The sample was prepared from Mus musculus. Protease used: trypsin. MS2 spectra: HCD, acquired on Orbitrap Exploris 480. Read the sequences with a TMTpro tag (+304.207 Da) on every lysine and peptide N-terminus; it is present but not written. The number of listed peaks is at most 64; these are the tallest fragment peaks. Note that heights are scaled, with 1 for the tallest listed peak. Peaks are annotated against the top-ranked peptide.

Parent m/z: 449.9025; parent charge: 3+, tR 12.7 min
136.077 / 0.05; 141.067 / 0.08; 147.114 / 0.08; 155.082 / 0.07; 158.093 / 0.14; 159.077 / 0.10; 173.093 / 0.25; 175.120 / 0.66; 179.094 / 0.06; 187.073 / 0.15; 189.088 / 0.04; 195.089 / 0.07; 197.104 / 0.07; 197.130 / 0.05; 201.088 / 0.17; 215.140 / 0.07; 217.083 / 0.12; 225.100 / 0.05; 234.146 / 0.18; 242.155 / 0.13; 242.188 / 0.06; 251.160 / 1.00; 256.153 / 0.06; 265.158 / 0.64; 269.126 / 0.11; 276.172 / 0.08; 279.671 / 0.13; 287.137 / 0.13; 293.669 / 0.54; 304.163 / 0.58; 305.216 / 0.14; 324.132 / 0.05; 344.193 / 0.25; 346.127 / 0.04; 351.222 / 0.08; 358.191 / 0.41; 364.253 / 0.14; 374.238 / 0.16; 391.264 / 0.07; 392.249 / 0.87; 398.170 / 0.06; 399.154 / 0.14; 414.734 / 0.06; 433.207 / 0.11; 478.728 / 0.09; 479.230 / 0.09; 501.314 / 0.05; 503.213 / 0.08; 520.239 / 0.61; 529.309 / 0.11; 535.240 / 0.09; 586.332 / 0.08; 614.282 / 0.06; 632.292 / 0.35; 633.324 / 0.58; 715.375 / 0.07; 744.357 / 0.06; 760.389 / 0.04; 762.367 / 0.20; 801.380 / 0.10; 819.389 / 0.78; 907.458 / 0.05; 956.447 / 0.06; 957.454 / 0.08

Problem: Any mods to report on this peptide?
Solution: No reportable modification.

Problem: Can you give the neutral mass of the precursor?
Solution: 1346.686 Da, obtained as 3 × (m/z − 1.00728).

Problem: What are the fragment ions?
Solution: 175.120 y1; 304.163 y2; 433.207 y3; 520.239 y4; 633.324 y5; 762.367 y6; 819.389 y7; 956.447 y8; 478.728 y8^2; 392.249 b1; 529.309 b2; 265.158 b2^2; 586.332 b3; 293.669 b3^2; 715.375 b4; 358.191 b4^2; 414.734 b5^2; 158.093 y1-NH3; 287.137 y2-NH3; 503.213 y4-NH3; 744.357 y6-H2O; 801.380 y7-H2O; 256.153 b2-H2O^2; 364.253 a1; 501.314 a2; 159.077 internal GE-CO; 187.073 internal GE; 189.088 internal SE-CO; 195.089 internal HG; 217.083 internal SE; 324.132 internal HGE; 346.127 internal SEE; 305.216 tag ion; 479.230 y8^2 M+1

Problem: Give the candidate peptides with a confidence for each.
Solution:
1) SHGELSEER	99%

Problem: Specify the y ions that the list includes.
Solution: y1, y2, y3, y4, y5, y6, y7 and y8.

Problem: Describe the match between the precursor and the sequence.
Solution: A theoretical m/z of 449.8990 puts the error at +7.8 ppm.

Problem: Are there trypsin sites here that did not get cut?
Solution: No missed cleavages.